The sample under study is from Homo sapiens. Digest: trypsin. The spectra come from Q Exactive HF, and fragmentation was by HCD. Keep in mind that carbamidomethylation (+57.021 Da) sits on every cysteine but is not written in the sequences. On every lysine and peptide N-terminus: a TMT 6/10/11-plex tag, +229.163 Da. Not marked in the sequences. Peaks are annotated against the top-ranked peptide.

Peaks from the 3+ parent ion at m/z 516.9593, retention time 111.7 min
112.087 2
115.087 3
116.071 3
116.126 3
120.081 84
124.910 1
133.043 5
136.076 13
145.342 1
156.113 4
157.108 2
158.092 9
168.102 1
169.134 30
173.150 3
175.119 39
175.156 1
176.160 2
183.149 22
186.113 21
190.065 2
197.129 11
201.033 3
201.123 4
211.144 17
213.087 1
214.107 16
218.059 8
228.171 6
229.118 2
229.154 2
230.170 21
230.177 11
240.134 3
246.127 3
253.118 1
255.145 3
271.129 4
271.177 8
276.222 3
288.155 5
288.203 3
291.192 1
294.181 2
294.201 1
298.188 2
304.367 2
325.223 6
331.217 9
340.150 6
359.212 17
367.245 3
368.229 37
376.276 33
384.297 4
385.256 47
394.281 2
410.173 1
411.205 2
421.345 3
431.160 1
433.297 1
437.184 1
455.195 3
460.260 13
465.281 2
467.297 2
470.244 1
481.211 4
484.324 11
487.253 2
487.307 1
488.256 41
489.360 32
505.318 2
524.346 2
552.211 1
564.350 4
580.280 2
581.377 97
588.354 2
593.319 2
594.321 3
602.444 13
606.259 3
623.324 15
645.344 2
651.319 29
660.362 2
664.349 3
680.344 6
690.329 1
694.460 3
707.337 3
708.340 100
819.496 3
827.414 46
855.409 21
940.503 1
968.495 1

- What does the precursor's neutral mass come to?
  1547.856 Da, which is the difference m/z − 1.00728 multiplied by 3.

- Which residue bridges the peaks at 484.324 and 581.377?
  With a residue mass of 97.053, proline (P) matches the gap of 97.053.

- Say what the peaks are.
  175.119 -> y1+ +R; 288.203 -> y2+ +L; 385.256 -> y3+ +P; 484.324 -> y4+ +V; 581.377 -> y5+ +P; 291.192 -> y5++; 694.460 -> y6+ +L; 359.212 -> b1+ +E; 488.256 -> b2+ +E; 651.319 -> b3+ +Y; 708.340 -> b4+ +G; 855.409 -> b5+ +F; 968.495 -> b6+ +L; 157.108 -> y1-H2O+; 158.092 -> y1-NH3+; 271.177 -> y2-NH3+; 367.245 -> y3-H2O+; 368.229 -> y3-NH3+; 467.297 -> y4-NH3+; 564.350 -> y5-NH3+; 470.244 -> b2-H2O+; 690.329 -> b4-H2O+; 331.217 -> a1+; 460.260 -> a2+; 623.324 -> a3+; 680.344 -> a4+; 827.414 -> a5+; 940.503 -> a6+; 169.134 -> internal-PV-CO; 183.149 -> internal-LP-CO; 197.129 -> internal-PV; 211.144 -> internal-LP; 294.181 -> internal-PVP; 112.087 -> imm(R-NH3); 120.081 -> imm(F); 136.076 -> imm(Y); 230.170 -> whole tag

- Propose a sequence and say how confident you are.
  EEYGFLPVPLR
Certainty: 99%
Runners-up: -

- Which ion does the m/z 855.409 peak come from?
  The signal at m/z 855.409 corresponds to b5+, namely the first 5 residues (EEYGF), charge 1+.

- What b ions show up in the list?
  b1, b2, b3, b4, b5 and b6.

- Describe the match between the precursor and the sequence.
  Against the calculated m/z of 516.9590, the error is +0.6 ppm.